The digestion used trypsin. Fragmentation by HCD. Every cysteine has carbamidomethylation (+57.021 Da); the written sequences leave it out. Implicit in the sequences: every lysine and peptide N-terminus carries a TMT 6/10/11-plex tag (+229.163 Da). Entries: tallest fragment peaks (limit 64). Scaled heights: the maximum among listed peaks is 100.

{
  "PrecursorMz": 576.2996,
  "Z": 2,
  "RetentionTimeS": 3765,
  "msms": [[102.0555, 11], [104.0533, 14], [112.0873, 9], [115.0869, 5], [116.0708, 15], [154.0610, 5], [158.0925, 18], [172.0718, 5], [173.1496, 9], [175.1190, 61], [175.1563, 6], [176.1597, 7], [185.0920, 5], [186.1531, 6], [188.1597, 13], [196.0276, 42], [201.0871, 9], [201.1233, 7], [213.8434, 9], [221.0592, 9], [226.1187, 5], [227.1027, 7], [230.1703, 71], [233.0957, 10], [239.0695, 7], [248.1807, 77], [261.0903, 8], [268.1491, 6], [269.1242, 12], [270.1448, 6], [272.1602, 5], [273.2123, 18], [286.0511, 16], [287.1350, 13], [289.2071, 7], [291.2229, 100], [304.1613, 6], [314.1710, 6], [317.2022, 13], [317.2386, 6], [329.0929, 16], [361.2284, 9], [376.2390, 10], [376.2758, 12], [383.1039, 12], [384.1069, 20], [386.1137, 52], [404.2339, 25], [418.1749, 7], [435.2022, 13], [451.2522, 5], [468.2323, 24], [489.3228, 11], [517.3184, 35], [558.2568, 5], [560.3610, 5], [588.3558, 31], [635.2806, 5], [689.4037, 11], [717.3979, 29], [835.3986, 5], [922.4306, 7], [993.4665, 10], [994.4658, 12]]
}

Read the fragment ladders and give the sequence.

Precursor m/z 576.2996 at 2+ works out to 1150.585 Da neutral mass.

y ions read from the C-terminal end; the starting point is water plus a proton (19.018):
y1 175.1190: +156.1012 = R
y2 304.1613: +129.0423 = E
y3 435.2022: +131.0409 = M
y5 635.2806: +200.0784 = a gap, perhaps A + E
y7 835.3986: +200.1180 = a gap, perhaps L/I + S, or T + V
How far from the last y ion to MH+? 316.19 = S with the terminal +229.16

From the N-terminus, the b series, with one proton (1.007) as its origin:
b1 317.2022: +316.1949 = S with the terminal +229.16
b2 404.2339: +87.0317 = S
b3 517.3184: +113.0845 = L/I
b4 588.3558: +71.0374 = A
b5 717.3979: +129.0421 = E
MH+ less water exceeds the last b ion by 416.18, corresponding to a stretch that the mass alone does not identify

Peptide matched to the spectrum: SSLAEMER, computed mass 1150.586 Da. The ladders do not distinguish L from I.

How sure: secure
Identified fragments: 175.1190 [y1+] | 304.1613 [y2+] | 435.2022 [y3+] | 635.2806 [y5+] | 835.3986 [y7+] | 317.2022 [b1+] | 404.2339 [b2+] | 517.3184 [b3+] | 588.3558 [b4+] | 717.3979 [b5+] | 158.0925 [y1-NH3+] | 287.1350 [y2-NH3+] | 418.1749 [y3-NH3+] | 289.2071 [a1+] | 376.2390 [a2+] | 489.3228 [a3+] | 560.3610 [a4+] | 689.4037 [a5+] | 272.1602 [internal-SLA] | 314.1710 [internal-LAE] | 102.0555 [imm. E] | 104.0533 [imm. M] | 112.0873 [imm. R-NH3] | 230.1703 [tag ion]